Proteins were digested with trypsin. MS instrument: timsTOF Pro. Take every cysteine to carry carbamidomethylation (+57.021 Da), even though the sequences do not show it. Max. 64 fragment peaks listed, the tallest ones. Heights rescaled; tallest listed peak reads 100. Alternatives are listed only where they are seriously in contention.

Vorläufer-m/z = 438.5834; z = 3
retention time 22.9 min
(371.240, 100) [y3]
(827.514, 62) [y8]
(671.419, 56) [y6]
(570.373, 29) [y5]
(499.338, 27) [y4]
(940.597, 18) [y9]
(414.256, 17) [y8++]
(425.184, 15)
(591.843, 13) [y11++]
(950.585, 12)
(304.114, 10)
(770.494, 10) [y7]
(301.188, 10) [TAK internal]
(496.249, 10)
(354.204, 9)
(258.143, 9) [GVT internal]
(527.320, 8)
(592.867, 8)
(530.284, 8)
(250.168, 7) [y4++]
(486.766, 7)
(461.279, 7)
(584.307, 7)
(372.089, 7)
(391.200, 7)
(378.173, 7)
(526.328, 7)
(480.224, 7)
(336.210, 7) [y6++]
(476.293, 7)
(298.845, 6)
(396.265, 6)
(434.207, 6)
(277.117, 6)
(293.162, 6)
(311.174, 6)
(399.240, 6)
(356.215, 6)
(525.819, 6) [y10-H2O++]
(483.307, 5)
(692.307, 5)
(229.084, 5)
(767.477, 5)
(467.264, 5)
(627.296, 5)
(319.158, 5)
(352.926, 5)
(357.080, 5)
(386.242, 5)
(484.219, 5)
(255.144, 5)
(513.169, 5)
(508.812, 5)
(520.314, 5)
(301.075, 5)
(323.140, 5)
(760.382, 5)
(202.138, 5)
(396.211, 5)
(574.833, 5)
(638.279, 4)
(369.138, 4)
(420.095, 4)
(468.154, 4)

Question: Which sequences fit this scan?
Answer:
1. MNQLGVTAKPVR, probability 99%

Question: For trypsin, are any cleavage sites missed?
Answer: There are none.